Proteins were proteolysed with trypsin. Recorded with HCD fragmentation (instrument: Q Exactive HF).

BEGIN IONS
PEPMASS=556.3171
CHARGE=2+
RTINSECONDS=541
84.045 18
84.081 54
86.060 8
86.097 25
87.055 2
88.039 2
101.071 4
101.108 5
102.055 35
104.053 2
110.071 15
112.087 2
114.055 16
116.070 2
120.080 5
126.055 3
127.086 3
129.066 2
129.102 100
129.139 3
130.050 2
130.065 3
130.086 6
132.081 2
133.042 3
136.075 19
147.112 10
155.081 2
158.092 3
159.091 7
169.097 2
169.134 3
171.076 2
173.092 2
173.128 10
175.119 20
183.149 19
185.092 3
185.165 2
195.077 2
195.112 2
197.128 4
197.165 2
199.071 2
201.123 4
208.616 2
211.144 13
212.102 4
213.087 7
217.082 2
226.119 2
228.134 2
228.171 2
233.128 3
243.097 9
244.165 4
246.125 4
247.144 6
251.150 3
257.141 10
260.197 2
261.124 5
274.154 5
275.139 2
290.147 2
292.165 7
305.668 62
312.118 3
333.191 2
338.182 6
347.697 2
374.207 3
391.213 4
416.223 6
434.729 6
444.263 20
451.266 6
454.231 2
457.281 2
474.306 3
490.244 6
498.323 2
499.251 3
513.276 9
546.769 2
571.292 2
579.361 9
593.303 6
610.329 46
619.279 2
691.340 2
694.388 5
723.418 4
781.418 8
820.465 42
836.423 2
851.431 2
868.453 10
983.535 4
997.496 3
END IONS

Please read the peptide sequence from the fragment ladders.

The precursor ion at m/z 556.3171 carries charge 2+, so its neutral mass is 1110.620 Da.

y series read C-terminus first; origin at water plus a proton (19.018):
y1 175.119: +156.101 = R
y 416.223: +241.104 = unidentified residues
y 513.276: +97.053 = P
y 610.329: +97.053 = P
y 723.418: +113.089 = L/I
y 820.465: +97.047 = P
y 983.535: +163.070 = Y
What remains between the final y ion and the whole peptide (MH+)? 128.09 = K

The steps fix KYPLPP<241.104>R, where a mass stands for residues that they leave open. Leu and Ile weigh the same, so both are written L.

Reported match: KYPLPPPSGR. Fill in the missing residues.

241.104 Da is PSG, whose residues add up to 241.106.
Total: 1110.619 Da calculated, 1110.620 Da from the precursor.

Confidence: 0.99
Assigned peaks: Imm-K-NH3 = 84.081, Imm-L/I = 86.097, a(1) = 101.108, Imm-R-NH3 = 112.087, Imm-Y = 136.075, y(1)-NH3 = 158.092, y(1) = 175.119, y(5)++ = 257.141, b(2)-H2O = 274.154, b(2)-NH3 = 275.139, b(2) = 292.165, y(6)++ = 305.668, int. YPL = 374.207, y(4) = 416.223, y(5) = 513.276, y(6)-NH3 = 593.303, y(6) = 610.329, y(7) = 723.418, y(8) = 820.465, y(9) = 983.535